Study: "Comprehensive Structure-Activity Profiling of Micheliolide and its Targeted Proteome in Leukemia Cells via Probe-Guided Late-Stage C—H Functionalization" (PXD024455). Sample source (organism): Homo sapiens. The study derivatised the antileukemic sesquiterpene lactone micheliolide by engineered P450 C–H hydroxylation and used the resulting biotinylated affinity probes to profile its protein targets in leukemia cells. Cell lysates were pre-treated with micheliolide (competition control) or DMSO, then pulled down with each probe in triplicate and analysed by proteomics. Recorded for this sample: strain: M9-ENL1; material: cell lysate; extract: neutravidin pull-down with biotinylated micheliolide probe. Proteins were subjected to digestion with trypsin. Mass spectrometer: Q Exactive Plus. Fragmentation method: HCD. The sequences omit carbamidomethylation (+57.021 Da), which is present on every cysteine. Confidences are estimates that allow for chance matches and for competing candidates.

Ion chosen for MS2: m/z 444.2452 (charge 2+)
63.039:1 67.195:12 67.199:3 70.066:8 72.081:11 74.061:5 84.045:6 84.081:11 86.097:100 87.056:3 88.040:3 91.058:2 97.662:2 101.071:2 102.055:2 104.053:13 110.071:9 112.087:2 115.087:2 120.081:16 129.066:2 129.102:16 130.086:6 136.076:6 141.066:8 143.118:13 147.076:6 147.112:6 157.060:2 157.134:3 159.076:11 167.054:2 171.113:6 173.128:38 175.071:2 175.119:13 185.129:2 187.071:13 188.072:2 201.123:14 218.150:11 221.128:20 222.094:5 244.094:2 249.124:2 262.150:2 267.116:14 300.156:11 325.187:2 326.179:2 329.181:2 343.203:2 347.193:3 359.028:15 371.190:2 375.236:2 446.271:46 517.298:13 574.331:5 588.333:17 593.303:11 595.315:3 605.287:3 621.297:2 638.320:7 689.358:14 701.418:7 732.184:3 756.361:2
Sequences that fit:
1. ADLAAVEAK [confident]
Modified residues: none; Precursor mass error: -0.2 ppm; Intensity explained: 43%; Cleavages seen: 6 of 8; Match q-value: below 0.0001; Stretches of unproven order: A1-D2, A5-V6
What each peak is: y1+ = 147.112, y2+ = 218.150, y3+ = 347.193, y5+ = 517.298, y6+ = 588.333, y7+ = 701.418, b2+ = 187.071, b3+ = 300.156, b4+ = 371.190, y1-H2O+ = 129.102, y1-NH3+ = 130.086, y2-NH3+ = 201.123, y3-H2O+ = 329.181, a2+ = 159.076, immonium V = 72.081, immonium E-H2O = 84.045, immonium K-NH3 = 84.081, immonium L/I = 86.097, immonium D = 88.040, immonium E = 102.055